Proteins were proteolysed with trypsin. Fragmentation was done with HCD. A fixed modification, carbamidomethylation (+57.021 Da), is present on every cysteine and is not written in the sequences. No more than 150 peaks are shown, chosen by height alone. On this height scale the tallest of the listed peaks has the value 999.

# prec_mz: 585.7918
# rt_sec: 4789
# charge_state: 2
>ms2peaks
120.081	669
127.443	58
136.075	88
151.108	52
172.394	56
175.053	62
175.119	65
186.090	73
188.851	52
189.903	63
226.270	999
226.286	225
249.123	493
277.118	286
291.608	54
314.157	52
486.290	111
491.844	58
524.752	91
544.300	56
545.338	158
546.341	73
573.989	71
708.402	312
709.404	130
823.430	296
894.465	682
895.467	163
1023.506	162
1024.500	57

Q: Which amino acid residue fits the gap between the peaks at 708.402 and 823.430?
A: The residue matching the gap of 115.028 is aspartate (D), residue mass 115.027.

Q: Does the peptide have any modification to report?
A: Nope.

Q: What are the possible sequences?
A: FEADYSGLLR (prob. 0.99)

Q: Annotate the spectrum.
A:
imm. F 120.081
imm. Y 136.075
y1 175.119
a2 249.123
b2 277.118
y5 545.338
y5 M+1 546.341
y6 708.402
y6 M+1 709.404
y7 823.430
y8 894.465
y8 M+1 895.467
y9 1023.506
y9 M+1 1024.500

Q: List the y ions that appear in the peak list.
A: y1, y5, y6, y7, y8 and y9.

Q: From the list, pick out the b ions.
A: b2.

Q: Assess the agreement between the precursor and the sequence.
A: The theoretical value, m/z 585.7931, yields a relative error of -2.3 ppm.